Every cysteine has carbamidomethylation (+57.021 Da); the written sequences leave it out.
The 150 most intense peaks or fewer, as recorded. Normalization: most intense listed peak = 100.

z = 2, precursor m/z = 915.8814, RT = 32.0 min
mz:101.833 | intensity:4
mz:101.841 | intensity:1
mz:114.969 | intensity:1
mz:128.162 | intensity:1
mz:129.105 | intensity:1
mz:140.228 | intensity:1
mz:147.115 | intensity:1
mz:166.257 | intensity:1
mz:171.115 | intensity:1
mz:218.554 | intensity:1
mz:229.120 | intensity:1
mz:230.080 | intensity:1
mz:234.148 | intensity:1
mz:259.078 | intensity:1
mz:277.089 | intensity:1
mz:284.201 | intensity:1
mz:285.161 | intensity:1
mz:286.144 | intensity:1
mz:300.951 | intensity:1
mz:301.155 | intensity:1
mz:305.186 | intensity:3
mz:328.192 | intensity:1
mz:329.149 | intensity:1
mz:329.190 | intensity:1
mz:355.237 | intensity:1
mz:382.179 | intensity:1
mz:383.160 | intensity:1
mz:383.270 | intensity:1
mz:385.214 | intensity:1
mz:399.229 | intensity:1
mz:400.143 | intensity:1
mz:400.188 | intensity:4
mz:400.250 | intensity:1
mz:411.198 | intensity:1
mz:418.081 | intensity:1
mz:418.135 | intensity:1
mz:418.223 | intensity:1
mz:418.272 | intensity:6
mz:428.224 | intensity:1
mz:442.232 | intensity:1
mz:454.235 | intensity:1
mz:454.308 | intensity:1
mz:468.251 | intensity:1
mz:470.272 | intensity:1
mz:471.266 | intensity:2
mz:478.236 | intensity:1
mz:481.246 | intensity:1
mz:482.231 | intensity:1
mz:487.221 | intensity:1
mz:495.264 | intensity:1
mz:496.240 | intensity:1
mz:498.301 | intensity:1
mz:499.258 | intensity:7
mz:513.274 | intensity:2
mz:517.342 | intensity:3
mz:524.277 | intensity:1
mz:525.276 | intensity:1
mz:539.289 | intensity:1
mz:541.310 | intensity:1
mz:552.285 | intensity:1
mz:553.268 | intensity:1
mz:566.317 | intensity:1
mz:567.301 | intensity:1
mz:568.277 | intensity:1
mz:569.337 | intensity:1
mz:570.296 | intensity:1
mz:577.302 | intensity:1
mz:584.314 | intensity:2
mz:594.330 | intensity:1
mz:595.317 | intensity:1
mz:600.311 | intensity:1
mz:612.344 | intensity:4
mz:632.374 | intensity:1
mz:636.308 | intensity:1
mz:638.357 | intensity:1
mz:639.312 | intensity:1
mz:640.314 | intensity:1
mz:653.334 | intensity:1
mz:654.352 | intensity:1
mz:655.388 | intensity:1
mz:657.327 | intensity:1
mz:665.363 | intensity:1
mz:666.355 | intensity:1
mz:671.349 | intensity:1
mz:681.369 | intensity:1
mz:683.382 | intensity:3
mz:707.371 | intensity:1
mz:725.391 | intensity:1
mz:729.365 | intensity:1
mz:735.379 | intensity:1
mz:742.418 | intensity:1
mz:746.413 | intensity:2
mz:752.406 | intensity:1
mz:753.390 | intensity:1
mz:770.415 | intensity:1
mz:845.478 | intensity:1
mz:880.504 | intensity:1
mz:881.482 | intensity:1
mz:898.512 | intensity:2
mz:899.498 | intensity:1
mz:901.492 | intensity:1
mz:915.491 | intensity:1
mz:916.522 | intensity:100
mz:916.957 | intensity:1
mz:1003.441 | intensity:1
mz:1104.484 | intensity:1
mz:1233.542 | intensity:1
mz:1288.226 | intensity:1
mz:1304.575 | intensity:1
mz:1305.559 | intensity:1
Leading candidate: M(ox)ESYAETCNPDDVQR 0.90
Mods: oxidation on M1 | Formula: C72H111N21O31S2 | Calculated mass: 1829.7196 Da | Error: +15.6 ppm | Matched intensity: 1% | Bond coverage: 6 of 14 | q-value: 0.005 | Species: Carnobacterium maltaromaticum | Precursor neutral mass: 1829.748 Da
Assignments:
| m/z | ion |
|---|---|
| 729.365 | y6 |
| 1003.441 | y8 |
| 1104.484 | y9 |
| 1233.542 | y10 |
| 1304.575 | y11 |
| 277.089 | b2 |
| 259.078 | b2-H2O |

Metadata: Conditions of this sample: material: bacterial cells; medium: meat simulation medium; time: exponential growth phase. The proteins had been digested by trypsin. The measurements used Q Exactive HF-X as the mass spectrometer and HCD for fragmentation.